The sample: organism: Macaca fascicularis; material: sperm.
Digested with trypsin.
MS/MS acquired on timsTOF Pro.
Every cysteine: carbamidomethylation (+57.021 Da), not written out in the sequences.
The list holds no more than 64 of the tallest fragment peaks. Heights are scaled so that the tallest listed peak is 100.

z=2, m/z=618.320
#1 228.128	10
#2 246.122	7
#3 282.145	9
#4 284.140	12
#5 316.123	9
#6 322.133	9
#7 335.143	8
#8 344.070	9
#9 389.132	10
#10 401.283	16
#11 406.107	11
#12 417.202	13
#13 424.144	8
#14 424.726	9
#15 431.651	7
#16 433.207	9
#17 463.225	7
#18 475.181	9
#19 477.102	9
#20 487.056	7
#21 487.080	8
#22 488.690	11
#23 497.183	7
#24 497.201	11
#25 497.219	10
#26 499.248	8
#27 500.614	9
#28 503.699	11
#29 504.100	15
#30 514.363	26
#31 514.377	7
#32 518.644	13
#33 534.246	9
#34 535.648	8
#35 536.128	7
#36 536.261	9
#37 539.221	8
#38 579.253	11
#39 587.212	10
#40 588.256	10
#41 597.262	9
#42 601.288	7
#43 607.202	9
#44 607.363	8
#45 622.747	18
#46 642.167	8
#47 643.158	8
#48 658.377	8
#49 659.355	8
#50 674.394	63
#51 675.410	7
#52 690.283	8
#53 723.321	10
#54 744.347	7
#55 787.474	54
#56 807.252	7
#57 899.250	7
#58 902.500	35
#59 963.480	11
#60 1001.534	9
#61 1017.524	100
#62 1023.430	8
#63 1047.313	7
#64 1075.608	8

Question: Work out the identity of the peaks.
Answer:
401.28 → y3
514.36 → y4
674.39 → y5
787.47 → y6
902.50 → y7
1017.52 → y8
316.12 → b3-H2O

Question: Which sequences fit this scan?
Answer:
  AFDDLCLLIR (0.99)